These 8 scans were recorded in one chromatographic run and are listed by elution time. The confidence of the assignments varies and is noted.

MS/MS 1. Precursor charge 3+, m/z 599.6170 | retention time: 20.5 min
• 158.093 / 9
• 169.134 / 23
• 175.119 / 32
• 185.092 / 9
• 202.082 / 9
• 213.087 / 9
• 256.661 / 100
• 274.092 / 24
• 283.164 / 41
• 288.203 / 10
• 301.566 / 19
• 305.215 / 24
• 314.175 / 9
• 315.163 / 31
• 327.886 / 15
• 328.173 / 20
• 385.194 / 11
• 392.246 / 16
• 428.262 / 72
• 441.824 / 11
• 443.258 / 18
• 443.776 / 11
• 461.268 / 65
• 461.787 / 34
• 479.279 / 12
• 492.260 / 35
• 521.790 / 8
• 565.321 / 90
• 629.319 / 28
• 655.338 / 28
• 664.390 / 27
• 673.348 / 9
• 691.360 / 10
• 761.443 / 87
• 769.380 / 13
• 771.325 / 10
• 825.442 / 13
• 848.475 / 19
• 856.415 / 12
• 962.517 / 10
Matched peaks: y1-NH3 (158.093), y1 (175.119), y5-CH4SO²⁺ (283.164), y2 (288.203), cleaved tag (305.215), y5²⁺ (315.163), b1 (392.246), y4-CH4SO (428.262), b2-H2O (461.268), b2 (479.279), y4 (492.260), y5-CH4SO (565.321), y5 (629.319), y6-CH4SO (664.390), b4-H2O (673.348), b4 (691.360), y7-CH4SO (761.443), y7 (825.442)
Rank 1: [TMTpro]-SSPDNS[Phospho]PVHGM[Oxidation]LR
Confidence in the match: probable
Not ruled out: [TMTpro]-SS[Phospho]PDNSPVHGM[Oxidation]LR, unlikely
The peaks do not settle the modification site.
Monoisotopic mass: 1795.8249 Da

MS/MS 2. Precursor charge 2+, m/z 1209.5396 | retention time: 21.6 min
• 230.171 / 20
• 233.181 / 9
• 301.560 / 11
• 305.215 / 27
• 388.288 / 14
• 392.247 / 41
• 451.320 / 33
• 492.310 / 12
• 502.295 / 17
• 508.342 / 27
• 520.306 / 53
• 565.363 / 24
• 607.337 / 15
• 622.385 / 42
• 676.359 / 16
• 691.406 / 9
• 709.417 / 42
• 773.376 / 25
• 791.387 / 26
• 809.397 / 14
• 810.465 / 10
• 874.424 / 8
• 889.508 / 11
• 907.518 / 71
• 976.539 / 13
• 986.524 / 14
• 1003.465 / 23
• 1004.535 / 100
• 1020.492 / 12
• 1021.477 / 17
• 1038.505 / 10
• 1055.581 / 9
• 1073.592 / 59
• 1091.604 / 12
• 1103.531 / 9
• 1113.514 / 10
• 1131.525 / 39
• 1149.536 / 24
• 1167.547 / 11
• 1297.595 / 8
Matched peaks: cleaved tag (305.215), b1 (392.247), y1 (451.320), a2 (492.310), b2-H2O (502.295), y2 (508.342), b2 (520.306), y3 (565.363), b3 (607.337), y4 (622.385), b4-H2O (676.359), y5-H2O (691.406), y5 (709.417), b5-H2O (791.387), b5 (809.397), y6 (810.465), y7-H2O (889.508), y7 (907.518), y8-H3PO4 (976.539), b7-H3PO4 (1021.477), y9-H3PO4 (1073.592), b8-H3PO4 (1149.536)
Rank 1: [TMTpro]-SQSSDT[Phospho]EQPS[Phospho]PTSGGGK[TMTpro]
Confidence in the match: probable
Not ruled out: [TMTpro]-SQSS[Phospho]DTEQPS[Phospho]PTSGGGK[TMTpro], unlikely
The peaks do not settle the modification site.
Monoisotopic mass: 2417.0646 Da

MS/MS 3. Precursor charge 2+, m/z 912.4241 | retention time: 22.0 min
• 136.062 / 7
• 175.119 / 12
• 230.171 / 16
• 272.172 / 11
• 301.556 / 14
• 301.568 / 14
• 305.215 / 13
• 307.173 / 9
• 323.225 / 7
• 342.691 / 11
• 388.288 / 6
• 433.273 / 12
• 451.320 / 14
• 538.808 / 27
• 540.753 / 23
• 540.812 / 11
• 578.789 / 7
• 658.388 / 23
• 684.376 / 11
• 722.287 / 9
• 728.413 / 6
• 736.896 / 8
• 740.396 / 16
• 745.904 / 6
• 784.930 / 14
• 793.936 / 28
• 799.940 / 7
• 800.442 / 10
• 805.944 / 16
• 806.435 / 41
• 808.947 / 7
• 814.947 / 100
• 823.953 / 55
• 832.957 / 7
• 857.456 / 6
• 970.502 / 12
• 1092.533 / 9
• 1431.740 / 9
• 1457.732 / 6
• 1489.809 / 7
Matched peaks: y1 (175.119), cleaved tag (305.215), b1 (433.273), y6 (658.388), y9-H2O (1092.533)
Rank 1: [TMTpro]-QGS[Phospho]GRES[Phospho]PSLVSR
Confidence in the match: likely
Not ruled out: n/a

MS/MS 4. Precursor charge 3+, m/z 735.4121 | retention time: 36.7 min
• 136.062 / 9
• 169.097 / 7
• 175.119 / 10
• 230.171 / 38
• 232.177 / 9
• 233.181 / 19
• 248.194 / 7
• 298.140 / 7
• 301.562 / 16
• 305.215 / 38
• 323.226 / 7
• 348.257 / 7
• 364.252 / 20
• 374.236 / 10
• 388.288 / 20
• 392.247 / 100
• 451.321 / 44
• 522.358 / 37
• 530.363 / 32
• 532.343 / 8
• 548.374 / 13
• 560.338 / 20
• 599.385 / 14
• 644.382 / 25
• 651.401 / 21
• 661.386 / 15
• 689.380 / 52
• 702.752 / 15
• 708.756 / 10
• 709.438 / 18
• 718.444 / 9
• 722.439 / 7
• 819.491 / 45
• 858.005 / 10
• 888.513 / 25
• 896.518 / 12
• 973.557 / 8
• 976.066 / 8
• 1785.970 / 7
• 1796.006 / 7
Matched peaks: internal PA (169.097), internal PAE (298.140), cleaved tag (305.215), a1 (364.252), b1 (392.247), y1 (451.321), y2 (522.358), internal PK[TMTpro] (530.363), a3 (532.343), b3 (560.338), b7-H3PO4²⁺ (644.382), y3 (651.401), a4 (661.386), b4 (689.380), parent-H3PO4³⁺ (702.752), y8-H3PO4²⁺ (709.438), y4 (722.439), y5 (819.491), y11-H3PO4²⁺ (858.005), y6-H3PO4 (888.513)
Rank 1: [TMTpro]-SPAEPK[TMTpro]S[Phospho]PAEAK[TMTpro]
Confidence in the match: confident
Not ruled out: n/a
Monoisotopic mass: 2203.2071 Da

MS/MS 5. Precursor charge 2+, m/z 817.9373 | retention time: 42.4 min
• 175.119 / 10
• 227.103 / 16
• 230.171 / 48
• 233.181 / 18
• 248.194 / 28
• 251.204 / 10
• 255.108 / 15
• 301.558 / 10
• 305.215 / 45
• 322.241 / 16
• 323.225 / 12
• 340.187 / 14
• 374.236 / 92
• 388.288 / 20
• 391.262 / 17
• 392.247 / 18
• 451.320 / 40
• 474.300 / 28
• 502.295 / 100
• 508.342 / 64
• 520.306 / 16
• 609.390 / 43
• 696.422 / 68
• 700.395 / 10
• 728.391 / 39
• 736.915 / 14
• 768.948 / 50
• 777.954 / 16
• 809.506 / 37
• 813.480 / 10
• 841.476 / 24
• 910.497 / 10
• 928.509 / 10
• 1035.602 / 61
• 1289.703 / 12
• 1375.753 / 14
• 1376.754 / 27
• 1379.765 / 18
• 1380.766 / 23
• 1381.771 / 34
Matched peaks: internal PE (227.103), cleaved tag (305.215), internal PEL (340.187), y1 (451.320), b2-H3PO4 (502.295), y2 (508.342), y3 (609.390), y4 (696.422), b4-H3PO4 (728.391), parent-H3PO4²⁺ (768.948), y5 (809.506), b5-H3PO4 (841.476), b6-H3PO4 (928.509), y7 (1035.602)
Rank 1: [TMTpro]-S[Phospho]QPELSTGK[TMTpro]
Confidence in the match: confident
Not ruled out: n/a
Monoisotopic mass: 1633.8573 Da

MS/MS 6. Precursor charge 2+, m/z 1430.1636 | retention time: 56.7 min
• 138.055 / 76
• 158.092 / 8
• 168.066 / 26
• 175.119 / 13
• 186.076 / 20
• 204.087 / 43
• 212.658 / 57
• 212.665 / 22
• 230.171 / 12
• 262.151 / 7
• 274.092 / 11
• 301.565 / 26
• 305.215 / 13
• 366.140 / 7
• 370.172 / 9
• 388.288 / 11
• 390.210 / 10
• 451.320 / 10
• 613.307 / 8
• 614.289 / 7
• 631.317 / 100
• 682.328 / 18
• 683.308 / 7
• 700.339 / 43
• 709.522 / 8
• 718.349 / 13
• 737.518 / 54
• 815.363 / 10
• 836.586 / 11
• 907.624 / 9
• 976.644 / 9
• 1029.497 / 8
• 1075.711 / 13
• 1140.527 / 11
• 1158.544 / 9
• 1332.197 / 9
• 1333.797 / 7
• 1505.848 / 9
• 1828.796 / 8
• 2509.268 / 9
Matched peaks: y1-NH3 (158.092), y1 (175.119), y2 (262.151), cleaved tag (305.215), internal PGSQ (370.172), y3 (390.210), y6-H2O (613.307), y6-NH3 (614.289), y6 (631.317), y7-H3PO4 (700.339), a1 (709.522), b1 (737.518), y8-H3PO4 (815.363), b2 (836.586), b3 (907.624), b4-H3PO4 (976.644), y10-H3PO4 (1029.497), b5-H3PO4 (1075.711), y11-H3PO4 (1158.544), b7-H3PO4 (1333.797), b9-H3PO4 (1505.848)
Rank 1: [TMTpro]-K[TMTpro]VAS[Phospho]VEEGDETLDS[Phospho]PGSQSR
Confidence in the match: probable
Not ruled out: n/a
Monoisotopic mass: 2858.3233 Da

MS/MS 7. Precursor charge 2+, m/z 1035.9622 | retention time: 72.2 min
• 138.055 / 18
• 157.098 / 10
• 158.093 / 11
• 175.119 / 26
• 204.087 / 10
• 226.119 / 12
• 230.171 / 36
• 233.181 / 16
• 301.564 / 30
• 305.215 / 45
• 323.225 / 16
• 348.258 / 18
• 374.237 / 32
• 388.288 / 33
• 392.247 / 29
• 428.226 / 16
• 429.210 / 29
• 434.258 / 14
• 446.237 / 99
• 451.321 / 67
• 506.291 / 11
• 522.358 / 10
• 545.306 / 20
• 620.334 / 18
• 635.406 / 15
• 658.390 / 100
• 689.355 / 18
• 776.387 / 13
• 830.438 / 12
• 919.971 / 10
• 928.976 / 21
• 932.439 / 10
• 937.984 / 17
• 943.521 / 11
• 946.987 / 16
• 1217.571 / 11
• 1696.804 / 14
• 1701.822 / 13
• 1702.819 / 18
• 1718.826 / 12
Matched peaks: y1-NH3 (158.093), y1 (175.119), cleaved tag (305.215), b1 (392.247), y4-H2O (428.226), y4-NH3 (429.210), y4 (446.237), b3 (506.291), y5 (545.306), b4 (620.334), y6 (658.390), b5-H3PO4 (689.355), b6-H3PO4 (776.387), y8 (830.438), y9 (943.521)
Rank 1: [TMTpro]-SGGNS[Phospho]SSS[Phospho]LGDIVPSSR
Confidence in the match: unlikely
Not ruled out: [TMTpro]-SGGNS[Phospho]SS[Phospho]SLGDIVPSSR, unlikely; [TMTpro]-SGGNSS[Phospho]SS[Phospho]LGDIVPSSR, unlikely; [TMTpro]-SGGNSS[Phospho]S[Phospho]SLGDIVPSSR, unlikely
The peaks do not settle the modification site.

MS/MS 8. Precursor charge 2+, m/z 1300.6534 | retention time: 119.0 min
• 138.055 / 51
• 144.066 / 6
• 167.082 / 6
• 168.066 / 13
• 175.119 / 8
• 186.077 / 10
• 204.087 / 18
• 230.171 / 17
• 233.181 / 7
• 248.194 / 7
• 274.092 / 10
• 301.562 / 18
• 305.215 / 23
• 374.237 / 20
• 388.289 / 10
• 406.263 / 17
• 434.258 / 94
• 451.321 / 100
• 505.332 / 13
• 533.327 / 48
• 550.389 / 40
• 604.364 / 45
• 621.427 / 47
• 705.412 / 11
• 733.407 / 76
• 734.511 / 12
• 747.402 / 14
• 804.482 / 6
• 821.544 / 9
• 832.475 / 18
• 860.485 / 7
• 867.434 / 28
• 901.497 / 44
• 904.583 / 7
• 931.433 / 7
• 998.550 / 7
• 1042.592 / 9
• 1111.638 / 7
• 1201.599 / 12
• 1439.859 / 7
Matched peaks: cleaved tag (305.215), a1 (406.263), b1 (434.258), y1 (451.321), a2 (505.332), b2 (533.327), y2 (550.389), b3 (604.364), y3 (621.427), a4 (705.412), b4 (733.407), y4 (734.511), a5 (804.482), y5 (821.544), b5 (832.475), b6-H3PO4 (901.497), y6-CH4SO (904.583), b7-H3PO4 (998.550), b8-H3PO4 (1111.638)
Rank 1: [TMTpro]-EVAEVS[Phospho]PLS[Phospho]AANM[Oxidation]SIAVK[TMTpro]
Confidence in the match: confident
Not ruled out: n/a
Monoisotopic mass: 2599.2867 Da

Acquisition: This sample is of Mus musculus origin. Conditions of this sample: material: brain. Proteolysis: trypsin. Fragment spectra were generated by HCD and measured on Q Exactive HF.